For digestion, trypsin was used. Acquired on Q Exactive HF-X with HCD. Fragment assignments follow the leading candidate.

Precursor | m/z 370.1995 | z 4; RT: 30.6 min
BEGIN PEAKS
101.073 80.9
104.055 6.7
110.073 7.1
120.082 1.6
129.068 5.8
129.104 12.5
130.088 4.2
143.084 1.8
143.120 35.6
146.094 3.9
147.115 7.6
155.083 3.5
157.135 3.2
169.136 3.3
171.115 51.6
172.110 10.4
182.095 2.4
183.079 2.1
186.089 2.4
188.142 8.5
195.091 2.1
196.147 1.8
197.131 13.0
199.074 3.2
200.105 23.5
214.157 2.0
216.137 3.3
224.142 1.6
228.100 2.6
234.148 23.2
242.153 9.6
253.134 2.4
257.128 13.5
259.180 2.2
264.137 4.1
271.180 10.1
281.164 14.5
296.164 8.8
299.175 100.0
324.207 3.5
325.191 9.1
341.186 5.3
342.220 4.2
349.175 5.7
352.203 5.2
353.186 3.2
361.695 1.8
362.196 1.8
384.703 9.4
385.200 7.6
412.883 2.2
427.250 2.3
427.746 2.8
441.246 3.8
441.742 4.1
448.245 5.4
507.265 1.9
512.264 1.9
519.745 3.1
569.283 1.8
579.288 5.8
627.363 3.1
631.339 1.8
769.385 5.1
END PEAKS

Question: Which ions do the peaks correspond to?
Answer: 147.115 (y_1 +K) | 234.148 (y_2 +S) | 349.175 (y_3 +D) | 448.245 (y_4 +V) | 579.288 (y_5 +M) | 512.264 (y_9^2) | 569.283 (y_10^2 +N) | 412.883 (y_11^3 +V) | 242.153 (b_2 +QL) | 129.104 (y_1-H2O) | 130.088 (y_1-NH3) | 216.137 (y_2-H2O) | 224.142 (b_2-H2O) | 631.339 (b_6-H2O) | 769.385 (b_7-NH3) | 384.703 (b_7-H2O^2) | 385.200 (b_7-NH3^2) | 441.246 (b_8-H2O^2) | 441.742 (b_8-NH3^2) | 101.073 (a_1) | 214.157 (a_2) | 104.055 (Imm-M) | 110.073 (Imm-H)

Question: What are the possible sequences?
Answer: {"QLVNHGHIMVDSK": "near certain, 99%"}

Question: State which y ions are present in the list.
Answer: y1, y2, y3, y4, y5, y9, y10 and y11.

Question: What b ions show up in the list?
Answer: b2.

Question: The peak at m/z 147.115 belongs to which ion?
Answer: Ion: y_1. m/z: 147.115. Corresponds to the last residue (K), charge 1+.

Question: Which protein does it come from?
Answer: Small ribosomal subunit protein uS4 (rpsD, A0AB35G0T1, Leuconostoc gelidum), residues 113 to 125.